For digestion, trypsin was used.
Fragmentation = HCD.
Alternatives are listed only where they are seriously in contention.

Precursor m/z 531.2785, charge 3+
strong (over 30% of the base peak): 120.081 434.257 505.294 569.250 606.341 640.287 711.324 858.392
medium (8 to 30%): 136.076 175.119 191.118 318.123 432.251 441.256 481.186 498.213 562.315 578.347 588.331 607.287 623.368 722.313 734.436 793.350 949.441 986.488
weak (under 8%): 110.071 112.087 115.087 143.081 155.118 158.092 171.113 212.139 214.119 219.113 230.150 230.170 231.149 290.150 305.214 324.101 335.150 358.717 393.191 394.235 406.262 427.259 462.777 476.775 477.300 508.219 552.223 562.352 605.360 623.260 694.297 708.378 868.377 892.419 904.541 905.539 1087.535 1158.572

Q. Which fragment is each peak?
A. 175.12 y1, 335.15 y2, 498.21 y3, 569.25 y4, 640.29 y5, 711.32 y6, 858.39 y7, 734.44 b4, 441.26 b5^2, 476.78 b6^2, 158.09 y1-NH3, 318.12 y2-NH3, 481.19 y3-NH3, 552.22 y4-NH3, 623.26 y5-NH3, 694.30 y6-NH3, 358.72 b4-H2O^2, 432.25 b5-H2O^2, 115.09 int(AA-CO), 143.08 int(AA), 191.12 int(FA-CO), 214.12 int(AAA), 219.11 int(FA), 290.15 int(FAA), 324.10 int(YC(cam)), 112.09 immonium R-NH3, 120.08 immonium F, 136.08 immonium Y, 305.21 whole tag

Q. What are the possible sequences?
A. EATK(tmtpro)FAAAYC(cam)R
Probability: 99%

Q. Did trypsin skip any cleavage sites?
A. 1, C-terminal to K4.

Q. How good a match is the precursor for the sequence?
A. The computed m/z is 531.2789; the error is therefore -0.8 ppm.